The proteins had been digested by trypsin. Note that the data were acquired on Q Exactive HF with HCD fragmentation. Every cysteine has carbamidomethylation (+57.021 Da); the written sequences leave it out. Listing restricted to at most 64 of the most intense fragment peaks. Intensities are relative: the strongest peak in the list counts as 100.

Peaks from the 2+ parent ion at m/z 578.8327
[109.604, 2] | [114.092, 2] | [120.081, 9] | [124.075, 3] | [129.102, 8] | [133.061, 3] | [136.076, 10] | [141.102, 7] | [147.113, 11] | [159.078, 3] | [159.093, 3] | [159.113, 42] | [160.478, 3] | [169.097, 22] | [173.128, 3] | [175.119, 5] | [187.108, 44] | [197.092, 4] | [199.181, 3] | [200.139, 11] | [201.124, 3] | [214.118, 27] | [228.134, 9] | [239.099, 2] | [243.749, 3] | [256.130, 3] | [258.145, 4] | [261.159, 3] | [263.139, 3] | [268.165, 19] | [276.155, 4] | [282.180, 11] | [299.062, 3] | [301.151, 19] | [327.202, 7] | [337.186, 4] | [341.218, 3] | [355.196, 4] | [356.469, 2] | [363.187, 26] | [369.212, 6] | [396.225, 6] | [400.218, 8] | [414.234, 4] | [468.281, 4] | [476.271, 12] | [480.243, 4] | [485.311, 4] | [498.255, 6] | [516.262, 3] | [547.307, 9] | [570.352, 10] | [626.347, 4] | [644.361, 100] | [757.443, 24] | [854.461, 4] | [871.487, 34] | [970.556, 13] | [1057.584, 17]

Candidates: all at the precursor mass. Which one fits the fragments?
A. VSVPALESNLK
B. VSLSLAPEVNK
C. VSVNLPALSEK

C

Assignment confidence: secure
Annotated peaks:
- 147.11: y1 +K
- 276.16: y2 +E
- 363.19: y3 +S
- 476.27: y4 +L
- 547.31: y5 +A
- 644.36: y6 +P
- 757.44: y7 +L
- 871.49: y8 +N
- 970.56: y9 +V
- 1057.58: y10 +S
- 187.11: b2 +VS
- 400.22: b4 +VN
- 129.10: y1-H2O
- 258.15: y2-H2O
- 626.35: y6-H2O
- 854.46: y8-NH3
- 169.10: b2-H2O
- 268.17: b3-H2O
- 159.11: a2
- 173.13: LS-CO internal
- 200.14: NL-CO internal
- 201.12: LS internal
- 214.12: VN internal
- 228.13: NL internal
- 282.18: LPA internal
- 301.15: SVN internal
- 327.20: VNL internal
- 369.21: PALS internal
- 396.23: NLPA internal
- 414.23: SVNL internal
- 498.26: PALSE internal